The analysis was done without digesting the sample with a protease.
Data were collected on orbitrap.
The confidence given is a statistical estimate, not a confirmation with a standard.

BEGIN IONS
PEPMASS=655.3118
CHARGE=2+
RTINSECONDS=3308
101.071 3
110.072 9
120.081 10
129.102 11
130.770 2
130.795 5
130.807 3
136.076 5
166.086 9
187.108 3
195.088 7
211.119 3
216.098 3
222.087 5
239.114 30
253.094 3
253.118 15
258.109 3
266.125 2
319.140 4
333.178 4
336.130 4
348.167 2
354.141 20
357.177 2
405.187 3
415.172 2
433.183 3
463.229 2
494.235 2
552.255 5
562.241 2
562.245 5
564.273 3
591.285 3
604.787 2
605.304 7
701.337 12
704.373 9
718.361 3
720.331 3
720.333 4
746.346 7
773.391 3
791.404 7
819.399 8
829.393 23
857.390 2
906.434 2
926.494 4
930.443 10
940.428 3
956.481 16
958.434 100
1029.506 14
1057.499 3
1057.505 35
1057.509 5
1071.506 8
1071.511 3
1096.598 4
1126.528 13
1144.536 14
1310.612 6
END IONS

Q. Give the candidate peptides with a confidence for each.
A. THDPLHQEVSF 0.99

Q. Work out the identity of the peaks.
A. b8 at 958.434, b9 at 1057.505, b2 at 239.114, b7 at 829.393, b3 at 354.141, y8 at 956.481, y2 at 253.118, a9 at 1029.506, b10 at 1144.536, b10-H2O at 1126.528, b6 at 701.337, immonium F at 120.081, a8 at 930.443, int(PLHQEV) at 704.373, immonium H at 110.072, y1 at 166.086, y6 at 746.346, int(PLHQE) at 605.304, b3-H2O at 336.130, b5 at 564.273, b8-H2O at 940.428, int(QE) at 258.109, int(HD) at 253.094, immonium Q at 101.071, y9 at 1071.511, int(VS) at 187.108, a2 at 211.119, b4-H2O at 433.183, int(HDPL) at 463.229, int(QEV) at 357.177, int(HQEV) at 494.235, int(HQ) at 266.125, y10++ at 604.787

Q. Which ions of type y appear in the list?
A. y1, y2, y6, y8, y9 and y10.